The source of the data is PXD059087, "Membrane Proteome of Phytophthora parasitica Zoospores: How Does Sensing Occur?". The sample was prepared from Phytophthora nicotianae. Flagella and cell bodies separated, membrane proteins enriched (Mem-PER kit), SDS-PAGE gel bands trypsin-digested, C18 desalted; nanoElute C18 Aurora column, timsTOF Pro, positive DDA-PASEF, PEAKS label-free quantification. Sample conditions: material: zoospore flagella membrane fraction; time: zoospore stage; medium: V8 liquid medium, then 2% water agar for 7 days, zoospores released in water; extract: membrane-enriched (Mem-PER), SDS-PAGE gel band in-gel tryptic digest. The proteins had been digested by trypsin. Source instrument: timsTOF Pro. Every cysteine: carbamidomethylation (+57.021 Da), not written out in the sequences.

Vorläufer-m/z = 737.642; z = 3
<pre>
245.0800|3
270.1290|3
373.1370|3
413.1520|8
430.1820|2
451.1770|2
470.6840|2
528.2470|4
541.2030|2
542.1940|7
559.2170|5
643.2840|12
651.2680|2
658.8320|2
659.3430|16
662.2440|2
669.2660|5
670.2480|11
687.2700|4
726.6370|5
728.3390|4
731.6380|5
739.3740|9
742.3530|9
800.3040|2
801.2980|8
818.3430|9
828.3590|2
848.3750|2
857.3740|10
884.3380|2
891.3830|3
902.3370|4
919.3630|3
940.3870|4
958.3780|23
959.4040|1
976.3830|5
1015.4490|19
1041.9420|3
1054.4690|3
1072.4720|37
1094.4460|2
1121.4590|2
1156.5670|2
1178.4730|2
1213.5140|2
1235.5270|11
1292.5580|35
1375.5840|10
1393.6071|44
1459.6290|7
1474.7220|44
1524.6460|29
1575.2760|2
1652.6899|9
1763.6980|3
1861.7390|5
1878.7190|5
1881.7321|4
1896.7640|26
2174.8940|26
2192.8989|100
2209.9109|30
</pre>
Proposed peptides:
1) QWDEQMTGYGGTDVDDHTR [0.99]
PTMs: none
Monoisotopic mass: 2209.8971 Da
Matched intensity: 57%
Bonds covered: 14 of 18
Stretches of unproven order: G11-T12, D16-R19
Fragment assignments:
<pre>
245.0800|3 (int DE)
270.1290|3 (unknown)
373.1370|3 (int DEQ)
413.1520|8 (b3-NH3)
430.1820|2 (unknown)
451.1770|2 (unknown)
470.6840|2 (unknown)
528.2470|4 (y4)
541.2030|2 (b4-H2O)
542.1940|7 (b4-NH3)
559.2170|5 (b4)
643.2840|12 (y5)
651.2680|2 (unknown)
658.8320|2 (unknown)
659.3430|16 (unknown)
662.2440|2 (unknown)
669.2660|5 (b5-H2O)
670.2480|11 (b5-NH3)
687.2700|4 (b5)
726.6370|5 (unknown)
728.3390|4 (unknown)
731.6380|5 (prec-H2O+++)
739.3740|9 (unknown)
742.3530|9 (y6)
800.3040|2 (b6-H2O)
801.2980|8 (b6-NH3)
818.3430|9 (y15-NH3++)
828.3590|2 (unknown)
848.3750|2 (unknown)
857.3740|10 (y7)
884.3380|2 (unknown)
891.3830|3 (y16++)
902.3370|4 (b7-NH3)
919.3630|3 (b7)
940.3870|4 (y17-NH3++)
958.3780|23 (b8-H2O)
959.4040|1 (unknown)
976.3830|5 (b8)
1015.4490|19 (y9)
1041.9420|3 (y18++)
1054.4690|3 (y10-H2O)
1072.4720|37 (y10)
1094.4460|2 (unknown)
1121.4590|2 (unknown)
1156.5670|2 (unknown)
1178.4730|2 (b10-H2O)
1213.5140|2 (unknown)
1235.5270|11 (y11)
1292.5580|35 (y12)
1375.5840|10 (y13-H2O)
1393.6071|44 (y13)
1459.6290|7 (unknown)
1474.7220|44 (unknown)
1524.6460|29 (y14)
1575.2760|2 (unknown)
1652.6899|9 (y15)
1763.6980|3 (y16-H2O)
1861.7390|5 (unknown)
1878.7190|5 (unknown)
1881.7321|4 (unknown)
1896.7640|26 (y17)
2174.8940|26 (unknown)
2192.8989|100 (unknown)
2209.9109|30 (unknown)
</pre>